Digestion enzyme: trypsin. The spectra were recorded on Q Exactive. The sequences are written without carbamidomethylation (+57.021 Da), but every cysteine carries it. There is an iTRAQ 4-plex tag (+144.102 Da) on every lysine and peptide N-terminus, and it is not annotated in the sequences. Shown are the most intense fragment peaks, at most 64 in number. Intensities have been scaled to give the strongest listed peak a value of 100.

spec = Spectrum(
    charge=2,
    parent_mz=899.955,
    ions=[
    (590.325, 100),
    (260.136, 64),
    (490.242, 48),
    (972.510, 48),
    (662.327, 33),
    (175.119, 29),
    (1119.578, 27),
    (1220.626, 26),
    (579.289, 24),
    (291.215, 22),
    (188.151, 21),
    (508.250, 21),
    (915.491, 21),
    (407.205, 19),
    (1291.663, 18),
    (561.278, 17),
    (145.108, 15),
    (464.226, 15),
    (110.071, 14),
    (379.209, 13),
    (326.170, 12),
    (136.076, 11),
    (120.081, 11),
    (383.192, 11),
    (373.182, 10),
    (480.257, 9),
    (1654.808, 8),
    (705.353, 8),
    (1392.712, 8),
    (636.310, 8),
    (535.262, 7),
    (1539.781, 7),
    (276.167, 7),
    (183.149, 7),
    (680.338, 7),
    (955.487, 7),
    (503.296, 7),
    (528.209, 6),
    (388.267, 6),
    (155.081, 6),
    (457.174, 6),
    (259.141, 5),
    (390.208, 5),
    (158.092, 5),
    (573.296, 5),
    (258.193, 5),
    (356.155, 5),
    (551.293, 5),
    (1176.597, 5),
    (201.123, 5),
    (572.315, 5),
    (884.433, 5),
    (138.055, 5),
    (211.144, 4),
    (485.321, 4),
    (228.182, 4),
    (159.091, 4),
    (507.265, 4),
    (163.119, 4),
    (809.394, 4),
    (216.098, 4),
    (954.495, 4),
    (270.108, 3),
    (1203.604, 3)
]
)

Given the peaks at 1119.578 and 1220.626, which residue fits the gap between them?
Taking the difference yields 101.048, in agreement with threonine (T), residue mass 101.048.

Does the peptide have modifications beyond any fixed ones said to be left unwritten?
No.

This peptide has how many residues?
It contains 15 residues.

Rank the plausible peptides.
  DFTATFGPLDSLNTR [0.99]

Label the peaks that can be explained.
120.08 = imm(F) | 145.11 = tag ion | 155.08 = int(GP) | 158.09 = y1-NH3 | 175.12 = y1 | 183.15 = int(PL-CO) | 201.12 = int(SL) | 211.14 = int(PL) | 216.10 = int(NT) | 259.14 = y2-NH3 | 260.14 = b1 | 276.17 = y2 | 326.17 = int(PLD) | 373.18 = y3-NH3 | 379.21 = a2 | 383.19 = int(GPLD) | 390.21 = y3 | 407.21 = b2 | 480.26 = a3 | 490.24 = b3-H2O | 503.30 = y4 | 508.25 = b3 | 551.29 = y10-H2O++ | 561.28 = b4-H2O | 572.32 = y5-H2O | 573.30 = y5-NH3 | 579.29 = b4 | 590.33 = y5 | 662.33 = b5-H2O | 680.34 = b5 | 705.35 = y6 | 809.39 = b6-H2O | 884.43 = b7 | 915.49 = y8 | 954.50 = y9-H2O | 955.49 = y9-NH3 | 972.51 = y9 | 1119.58 = y10 | 1203.60 = y11-NH3 | 1220.63 = y11 | 1291.66 = y12 | 1392.71 = y13 | 1539.78 = y14

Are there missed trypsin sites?
No.

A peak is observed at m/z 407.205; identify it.
The ion at m/z 407.205 is b2, corresponding to the first 2 residues (DF), charge 1+.

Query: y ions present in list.
y1, y2, y3, y4, y5, y6, y8, y9, y10, y11, y12, y13 and y14.

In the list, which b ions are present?
b1, b2, b3, b4, b5 and b7.